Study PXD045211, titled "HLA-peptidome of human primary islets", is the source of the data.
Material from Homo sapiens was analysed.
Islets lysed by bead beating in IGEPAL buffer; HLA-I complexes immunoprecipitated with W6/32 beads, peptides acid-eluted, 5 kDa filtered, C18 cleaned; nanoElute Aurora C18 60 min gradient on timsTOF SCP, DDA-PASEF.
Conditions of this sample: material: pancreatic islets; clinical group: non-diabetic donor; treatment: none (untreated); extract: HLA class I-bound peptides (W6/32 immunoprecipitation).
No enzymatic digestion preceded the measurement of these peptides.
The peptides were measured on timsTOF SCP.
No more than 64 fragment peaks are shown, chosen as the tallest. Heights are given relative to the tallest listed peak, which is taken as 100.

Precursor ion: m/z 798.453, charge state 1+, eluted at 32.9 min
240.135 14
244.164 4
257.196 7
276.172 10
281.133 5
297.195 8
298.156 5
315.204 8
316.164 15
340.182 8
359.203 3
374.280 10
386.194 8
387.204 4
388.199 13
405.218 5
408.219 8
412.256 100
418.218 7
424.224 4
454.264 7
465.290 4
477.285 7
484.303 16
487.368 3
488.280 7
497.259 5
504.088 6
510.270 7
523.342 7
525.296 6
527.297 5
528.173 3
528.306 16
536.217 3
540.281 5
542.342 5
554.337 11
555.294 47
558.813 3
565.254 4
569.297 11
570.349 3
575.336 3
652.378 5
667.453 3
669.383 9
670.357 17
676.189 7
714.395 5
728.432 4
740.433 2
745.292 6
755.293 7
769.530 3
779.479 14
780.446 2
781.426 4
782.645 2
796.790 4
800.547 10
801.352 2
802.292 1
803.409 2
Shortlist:
1) FPAAPAPK: very high, 99%
Theoretical neutral mass: 797.4436 Da | Matched intensity: 43% | Organism: Homo sapiens | Measured neutral mass: 797.446 Da
Fragment annotation:
mz,ion
240.135,PAA internal
244.164,y2
297.195,y3-H2O
315.204,y3
316.164,b3
359.203,a4
387.204,b4
408.219,PAAPA internal
412.256,y4
527.297,a6
554.337,y6
555.294,b6
780.446,p-H2O
781.426,p-NH3